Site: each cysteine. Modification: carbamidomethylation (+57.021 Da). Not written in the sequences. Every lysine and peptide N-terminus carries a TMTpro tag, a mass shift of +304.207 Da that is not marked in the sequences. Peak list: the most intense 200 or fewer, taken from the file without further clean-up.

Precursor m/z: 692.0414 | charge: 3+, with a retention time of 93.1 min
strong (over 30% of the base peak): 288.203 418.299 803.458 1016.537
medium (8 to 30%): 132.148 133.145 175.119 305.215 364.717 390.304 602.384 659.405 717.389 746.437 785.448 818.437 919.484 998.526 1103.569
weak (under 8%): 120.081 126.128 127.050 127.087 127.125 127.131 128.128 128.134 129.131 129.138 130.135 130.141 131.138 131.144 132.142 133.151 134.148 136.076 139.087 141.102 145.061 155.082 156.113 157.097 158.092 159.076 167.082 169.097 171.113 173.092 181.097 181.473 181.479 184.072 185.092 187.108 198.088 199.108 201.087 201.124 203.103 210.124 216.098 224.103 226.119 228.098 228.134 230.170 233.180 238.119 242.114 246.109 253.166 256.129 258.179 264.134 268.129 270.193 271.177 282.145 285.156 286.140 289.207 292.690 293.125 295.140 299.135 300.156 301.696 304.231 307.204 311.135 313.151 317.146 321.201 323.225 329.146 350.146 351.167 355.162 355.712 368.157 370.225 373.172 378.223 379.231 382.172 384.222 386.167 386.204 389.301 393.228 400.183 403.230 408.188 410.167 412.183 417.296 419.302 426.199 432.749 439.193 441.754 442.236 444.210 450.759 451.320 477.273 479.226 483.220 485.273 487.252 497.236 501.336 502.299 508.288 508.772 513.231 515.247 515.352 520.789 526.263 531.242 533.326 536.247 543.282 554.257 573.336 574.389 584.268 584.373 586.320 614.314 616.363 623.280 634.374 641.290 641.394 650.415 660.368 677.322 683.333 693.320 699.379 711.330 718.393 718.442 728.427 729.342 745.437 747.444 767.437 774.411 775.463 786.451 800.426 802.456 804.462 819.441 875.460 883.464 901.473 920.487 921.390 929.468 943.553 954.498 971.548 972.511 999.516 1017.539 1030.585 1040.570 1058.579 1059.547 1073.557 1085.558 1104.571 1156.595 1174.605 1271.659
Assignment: LPSGSGPASPTTGSAVDIR
ID confidence: almost certain
Other contenders: n/a
Modifications: only the fixed ones; Elemental formula: C82[13C]7H149N23[15N]2O31; Theoretical neutral mass: 2073.1027 Da; Precursor error: -0.2 ppm; Bonds covered: 18 of 18; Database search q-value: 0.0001; Protein: AHNAK nucleoprotein (Ahnak, E9Q616); Position in protein: 209-227; Observed mass: 2073.102 Da; Order not fixed by the main ion series: none
Annotation: 126.128 reporter ion, 127.050 internal SG-H2O, 127.087 internal GP-CO, 127.125 reporter ion, 127.131 reporter ion, 128.128 reporter ion, 128.134 reporter ion, 129.131 reporter ion, 129.138 reporter ion, 130.135 reporter ion, 130.141 reporter ion, 131.138 reporter ion, 131.144 reporter ion, 132.142 reporter ion, 132.148 reporter ion, 133.145 reporter ion, 133.151 reporter ion, 134.148 reporter ion, 141.102 internal PA-CO, 145.061 internal SG, 155.082 internal GP, 157.097 internal PS-CO, 158.092 y1-NH3, 159.076 internal AS, 167.082 internal PS-H2O, 169.097 internal PA, 171.113 internal AV, 175.119 y1, 181.097 internal PT-H2O, 185.092 internal PS, 198.088 internal GSA-H2O, 199.108 internal PT, 203.103 internal TT, 216.098 internal GSA, 224.103 internal PSG-H2O, 226.119 internal GPA, 228.098 internal TGS-H2O, 238.119 internal PAS-H2O, 242.114 internal PSG, 246.109 internal TGS, 256.129 internal PAS, 268.129 internal SPT-H2O, 270.193 y2-H2O, 271.177 y2-NH3, 282.145 internal PTT-H2O, 286.140 internal SPT, 288.203 y2, 289.207 y2 isotope, 299.135 internal GSGP, 300.156 internal PTT, 305.215 cleaved tag, 313.151 internal SGPA, 317.146 internal TGSA, 329.146 internal PSGS, 373.172 internal SAVD, 386.167 internal PSGSG, 386.204 y3-NH3, 390.304 a1, 403.230 y3, 418.299 b1, 419.302 b1 isotope, 444.210 internal PTTGS, 483.220 internal PSGSGP, 485.273 y4-NH3, 502.299 y4, 508.772 y10^2+, 515.247 internal PTTGSA, 515.352 b2, 543.282 y11-H2O^2+, 573.336 y5, 574.389 a3, 584.373 b3-H2O, 602.384 b3, 641.394 b4-H2O, 659.405 b4, 660.368 y6, 699.379 y7-H2O, 717.389 y7, 718.393 y7 isotope, 718.442 a5, 728.427 b5-H2O, 746.437 b5, 747.444 b5 isotope, 775.463 a6, 785.448 b6-H2O, 786.451 b6-H2O isotope, 800.426 y8-H2O, 803.458 b6, 804.462 b6 isotope, 818.437 y8, 819.441 y8 isotope, 901.473 y9-H2O, 919.484 y9, 920.487 y9 isotope, 943.553 a8, 971.548 b8, 998.526 y10-H2O, 999.516 y10-NH3, 1016.537 y10, 1017.539 y10 isotope, 1030.585 a9, 1040.570 b9-H2O, 1058.579 b9, 1085.558 y11-H2O, 1103.569 y11, 1104.571 y11 isotope, 1156.595 y12-H2O, 1174.605 y12, 1271.659 y13

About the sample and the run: Organisms in this study: Homo sapiens and Mus musculus. Sample conditions: run type: fraction series; material: hippocampus; tmt channels: wild type and Crbn knockout mice (4 each); fraction: 7. Digestion of the proteins employed trypsin. For these measurements the instrument was Orbitrap Eclipse and fragmentation was done by HCD.